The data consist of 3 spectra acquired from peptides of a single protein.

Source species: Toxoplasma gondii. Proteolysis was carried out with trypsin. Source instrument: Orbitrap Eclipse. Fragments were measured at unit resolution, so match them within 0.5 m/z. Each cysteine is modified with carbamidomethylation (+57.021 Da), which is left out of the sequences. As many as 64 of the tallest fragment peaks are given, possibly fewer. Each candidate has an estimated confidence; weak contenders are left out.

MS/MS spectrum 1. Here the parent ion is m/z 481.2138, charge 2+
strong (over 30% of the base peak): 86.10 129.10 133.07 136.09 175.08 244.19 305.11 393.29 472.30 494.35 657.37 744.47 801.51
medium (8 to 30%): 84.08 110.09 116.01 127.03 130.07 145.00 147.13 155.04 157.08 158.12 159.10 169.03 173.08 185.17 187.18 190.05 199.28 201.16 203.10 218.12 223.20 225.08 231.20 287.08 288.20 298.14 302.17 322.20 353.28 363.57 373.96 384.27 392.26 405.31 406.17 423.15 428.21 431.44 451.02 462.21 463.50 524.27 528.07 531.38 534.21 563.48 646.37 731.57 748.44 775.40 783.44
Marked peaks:
ion	m/z
y1 +R	175.08
y2 +F	322.20
y3 +A	393.29
y4 +T	494.35
y5 +Y	657.37
y6 +S	744.47
y7 +G	801.51
b2 +CG	218.12
b3 +S	305.11
y7-H2O	783.44
b3-H2O	287.08
a1	133.07
a2	190.05
prec-H2O^2	472.30
Y immonium	136.09
Plausible peptides:
* CGSYTAFR | high

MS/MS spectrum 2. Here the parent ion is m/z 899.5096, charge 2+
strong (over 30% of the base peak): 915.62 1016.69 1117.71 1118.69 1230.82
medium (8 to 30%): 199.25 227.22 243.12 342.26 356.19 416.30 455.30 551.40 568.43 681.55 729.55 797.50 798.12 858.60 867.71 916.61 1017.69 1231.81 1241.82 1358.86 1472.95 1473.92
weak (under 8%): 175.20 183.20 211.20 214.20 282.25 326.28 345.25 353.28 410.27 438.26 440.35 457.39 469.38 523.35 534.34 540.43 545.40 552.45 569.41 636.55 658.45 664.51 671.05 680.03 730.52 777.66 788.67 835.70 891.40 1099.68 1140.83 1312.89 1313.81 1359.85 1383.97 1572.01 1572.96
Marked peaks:
ion	m/z
y1 +R	175.20
y3 +AV	345.25
y4 +A	416.30
y5 +E	545.40
y6 +L	658.45
y7 +A	729.55
y8 +E	858.60
y9 +G	915.62
y10 +T	1016.69
y11 +T	1117.71
y12 +I	1230.82
y13 +Q	1358.86
y13^2	680.03
y14 +N	1472.95
y15 +V	1572.01
b2 +LL	227.22
b3 +V	326.28
b4 +N	440.35
b5 +Q	568.43
b6 +I	681.55
b11	1140.83
y11-H2O	1099.68
y13-H2O^2	671.05
y15-H2O^2	777.66
b5-NH3	551.40
b6-NH3	664.51
a2	199.25
a5	540.43
b5-NH3 isotope	552.45
b5 isotope	569.41
y7 isotope	730.52
y9 isotope	916.61
y10 isotope	1017.69
y11 isotope	1118.69
y12 isotope	1231.81
y13 isotope	1359.85
y14 isotope	1473.92
y15 isotope	1572.96
Plausible peptides:
* LLVNQITTGEALEAAVR | high

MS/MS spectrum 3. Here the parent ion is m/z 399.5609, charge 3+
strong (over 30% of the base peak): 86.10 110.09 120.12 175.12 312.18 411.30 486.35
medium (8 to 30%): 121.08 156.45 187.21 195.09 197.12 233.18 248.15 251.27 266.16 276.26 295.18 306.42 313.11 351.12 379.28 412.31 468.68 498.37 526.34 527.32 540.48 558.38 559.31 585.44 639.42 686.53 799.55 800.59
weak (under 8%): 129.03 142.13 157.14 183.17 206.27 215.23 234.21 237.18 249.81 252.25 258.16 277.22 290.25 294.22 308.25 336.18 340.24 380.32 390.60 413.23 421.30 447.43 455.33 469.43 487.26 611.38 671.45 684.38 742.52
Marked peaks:
ion	m/z
y1 +R	175.12
y2 +H	312.18
y3 +V	411.30
y3^2	206.27
y4 +F	558.38
y5 +I	671.45
y5^2	336.18
y6 +A	742.52
y7 +G	799.55
y8^2 +H	468.68
b4	455.33
b5 +A	526.34
b6 +I	639.42
y2-H2O	294.22
y2-NH3	295.18
a2	233.18
L/I immonium	86.10
H immonium	110.09
F immonium	120.12
y3 isotope	412.31
b5 isotope	527.32
y4 isotope	559.31
y7 isotope	800.59
Plausible peptides:
* FLHGAIFVHR | high

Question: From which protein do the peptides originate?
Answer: Ubiquitin-like domain-containing protein (TGME49_278780, S8ESJ2).

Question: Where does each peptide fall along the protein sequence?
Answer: LLVNQITTGEALEAAVR (78-94), FLHGAIFVHR (140-149), CGSYTAFR (403-410).

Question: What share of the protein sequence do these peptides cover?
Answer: Coverage by residue: 35 of 433 (8%).